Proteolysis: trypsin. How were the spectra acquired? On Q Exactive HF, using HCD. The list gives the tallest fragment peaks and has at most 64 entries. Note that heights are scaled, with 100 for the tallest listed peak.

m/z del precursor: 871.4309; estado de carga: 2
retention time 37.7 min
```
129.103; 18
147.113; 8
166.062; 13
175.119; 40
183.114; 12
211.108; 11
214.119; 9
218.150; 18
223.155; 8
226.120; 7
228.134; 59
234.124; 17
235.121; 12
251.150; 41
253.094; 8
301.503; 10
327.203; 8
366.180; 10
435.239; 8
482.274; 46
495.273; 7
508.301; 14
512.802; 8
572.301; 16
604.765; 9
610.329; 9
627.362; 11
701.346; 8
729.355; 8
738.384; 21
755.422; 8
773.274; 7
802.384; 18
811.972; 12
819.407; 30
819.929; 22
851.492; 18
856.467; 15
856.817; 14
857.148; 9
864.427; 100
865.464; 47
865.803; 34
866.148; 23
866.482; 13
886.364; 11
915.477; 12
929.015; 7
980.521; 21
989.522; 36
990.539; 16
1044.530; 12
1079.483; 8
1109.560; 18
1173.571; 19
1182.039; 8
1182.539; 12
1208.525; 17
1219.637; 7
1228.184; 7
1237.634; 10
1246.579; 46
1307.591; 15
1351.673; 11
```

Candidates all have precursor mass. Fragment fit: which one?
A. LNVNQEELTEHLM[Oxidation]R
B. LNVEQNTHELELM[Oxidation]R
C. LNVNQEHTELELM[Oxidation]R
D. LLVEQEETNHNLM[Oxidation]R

A, that is, LNVNQEELTEHLM[Oxidation]R.

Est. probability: 99%
Explained peaks: y1+ (175.12), b2-NH3+ (211.11), b2+ (228.13), b3+ (327.20), y3+ (435.24), y4-CH4SO+ (508.30), y4+ (572.30), y5+ (701.35), y6+ (802.38), y7+ (915.48), y8-CH4SO+ (980.52), y8+ (1044.53), y9-CH4SO+ (1109.56), y9+ (1173.57), y11-CH4SO+ (1351.67)